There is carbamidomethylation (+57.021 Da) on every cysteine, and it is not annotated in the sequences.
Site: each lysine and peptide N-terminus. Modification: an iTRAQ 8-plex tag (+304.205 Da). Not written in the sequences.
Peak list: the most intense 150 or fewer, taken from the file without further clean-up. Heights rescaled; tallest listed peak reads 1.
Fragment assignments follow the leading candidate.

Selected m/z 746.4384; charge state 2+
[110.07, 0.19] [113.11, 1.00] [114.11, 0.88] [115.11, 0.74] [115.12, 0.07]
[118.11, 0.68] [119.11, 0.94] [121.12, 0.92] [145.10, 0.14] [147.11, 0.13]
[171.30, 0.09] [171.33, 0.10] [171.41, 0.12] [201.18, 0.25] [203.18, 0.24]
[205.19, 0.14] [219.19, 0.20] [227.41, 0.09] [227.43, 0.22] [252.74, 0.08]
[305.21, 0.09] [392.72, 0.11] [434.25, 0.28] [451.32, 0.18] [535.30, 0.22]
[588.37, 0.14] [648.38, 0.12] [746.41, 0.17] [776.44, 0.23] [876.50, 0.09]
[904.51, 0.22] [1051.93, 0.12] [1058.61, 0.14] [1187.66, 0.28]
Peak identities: y1 +K at 451.32, y2 +H at 588.37, y6 at 1058.61, b1 +E at 434.25, b2 +T at 535.30, b3 +L at 648.38, b4 +Q at 776.44, b5 +Q at 904.51, a5 at 876.50, H immonium at 110.07, intact tag at 305.21, reporter at 113.11, reporter at 114.11, reporter at 115.11, reporter at 115.12, reporter at 118.11, reporter at 119.11, reporter at 121.12
Hits:
1. ETLQQHK [high]
Mods: only the fixed ones; Explained intensity: 74%; Protein: Endoplasmin (HSP90B1, A0A452E1J7); Protein positions: 449-455; Taxon: Capra hircus; Observed mass: 1490.862 Da; Residues the ladder does not order: none

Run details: Taxon: Capra hircus. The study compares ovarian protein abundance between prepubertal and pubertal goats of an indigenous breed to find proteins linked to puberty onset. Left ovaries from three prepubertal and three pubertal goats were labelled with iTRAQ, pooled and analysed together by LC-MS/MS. Sample details: strain: Anhui white goat; material: ovary; itraq mix: prepubertal and pubertal ovaries. Proteins were digested with trypsin. Spectra from Q Exactive HF.